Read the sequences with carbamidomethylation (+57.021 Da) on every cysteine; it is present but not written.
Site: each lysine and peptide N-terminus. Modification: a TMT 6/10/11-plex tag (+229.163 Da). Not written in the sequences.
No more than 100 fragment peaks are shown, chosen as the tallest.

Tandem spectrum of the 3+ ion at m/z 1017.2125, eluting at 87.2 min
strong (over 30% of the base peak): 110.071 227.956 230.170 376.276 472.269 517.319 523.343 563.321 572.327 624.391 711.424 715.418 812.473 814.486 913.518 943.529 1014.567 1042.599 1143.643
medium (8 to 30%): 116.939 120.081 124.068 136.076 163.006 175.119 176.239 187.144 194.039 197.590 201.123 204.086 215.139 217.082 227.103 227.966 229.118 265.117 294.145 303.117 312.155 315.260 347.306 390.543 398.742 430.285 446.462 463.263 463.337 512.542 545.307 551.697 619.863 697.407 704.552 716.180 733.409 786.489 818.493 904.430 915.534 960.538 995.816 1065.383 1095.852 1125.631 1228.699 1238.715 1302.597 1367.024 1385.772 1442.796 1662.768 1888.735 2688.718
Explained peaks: [(376.276, "y(1)"), (523.343, "y(2)"), (624.391, "y(3)"), (711.424, "y(4)"), (812.473, "y(5)"), (913.518, "y(6)"), (1014.567, "y(7)"), (1228.699, "y(9)"), (430.285, "b(2)"), (517.319, "b(3)"), (715.418, "b(5)"), (814.486, "b(6)"), (943.529, "b(7)"), (1042.599, "b(8)"), (1143.643, "b(9)"), (1385.772, "b(11)"), (1442.796, "b(12)"), (697.407, "b(5)-H2O"), (1125.631, "b(9)-H2O"), (1238.715, "b(10)-H2O"), (786.489, "a(6)"), (915.534, "a(7)"), (187.144, "TL-CO internal"), (201.123, "LS internal"), (215.139, "TL internal"), (217.082, "DT internal"), (229.118, "VE internal"), (265.117, "TY internal"), (120.081, "imm. F"), (136.076, "imm. Y"), (230.170, "cleaved tag")]
Putative peptide: SLSPTVEVTLEGDTYTLTTTSTFK (99%)
Theoretical neutral mass: 3048.6160 Da
Error: -0.1 ppm
Source protein: Fatty acid-binding protein, muscle (fabp, Q8INK3)
Residues: 35-58
Taxon: Drosophila melanogaster
Neutral mass: 3048.616 Da
Order taken from the database: S1-L2, P4-T5, L10-E11, D13-Y15, T16-L17

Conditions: The sample analysed here came from Drosophila melanogaster. Recorded for this sample: material: embryos; time: 18-24 h after egg laying; extract: anti-HA immunoprecipitation; mixed conditions: BRWD3-HA IP and Oregon-R control IP, 3 replicates each. The sample was digested using trypsin. Instrument: Orbitrap Fusion; fragmentation: HCD.